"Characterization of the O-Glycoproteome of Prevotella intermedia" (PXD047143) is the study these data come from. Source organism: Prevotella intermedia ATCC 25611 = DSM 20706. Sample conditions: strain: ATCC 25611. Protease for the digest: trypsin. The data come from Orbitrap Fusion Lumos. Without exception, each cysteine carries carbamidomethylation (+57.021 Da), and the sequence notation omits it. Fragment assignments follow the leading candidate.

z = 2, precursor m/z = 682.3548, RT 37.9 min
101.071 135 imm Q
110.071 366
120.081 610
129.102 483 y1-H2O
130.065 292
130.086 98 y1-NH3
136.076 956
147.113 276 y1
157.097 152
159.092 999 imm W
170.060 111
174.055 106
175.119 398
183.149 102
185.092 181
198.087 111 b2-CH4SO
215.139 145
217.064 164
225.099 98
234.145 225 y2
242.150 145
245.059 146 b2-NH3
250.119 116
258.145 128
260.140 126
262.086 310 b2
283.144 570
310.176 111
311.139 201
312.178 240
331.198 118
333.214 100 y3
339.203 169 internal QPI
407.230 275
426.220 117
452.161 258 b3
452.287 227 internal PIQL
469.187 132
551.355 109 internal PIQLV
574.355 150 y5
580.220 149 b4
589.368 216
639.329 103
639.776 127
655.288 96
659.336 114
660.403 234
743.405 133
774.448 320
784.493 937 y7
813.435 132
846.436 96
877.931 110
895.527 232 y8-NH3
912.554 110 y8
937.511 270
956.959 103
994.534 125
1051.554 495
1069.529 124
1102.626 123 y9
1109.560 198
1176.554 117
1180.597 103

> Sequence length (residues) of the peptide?
11 amino acid residues.

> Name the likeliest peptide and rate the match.
M(ox)NW(kyn)QPIQLVSK
ID confidence: probable, 90%

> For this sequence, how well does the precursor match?
Using the theoretical m/z of 682.3556, one obtains an error of -1.1 ppm.

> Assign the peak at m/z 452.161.
The peak at m/z 452.161 comes from b3, that is, the first 3 residues (MNW), charge 1+.

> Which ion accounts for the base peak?
At m/z 159.092: imm W, corresponding to the immonium ion of tryptophan.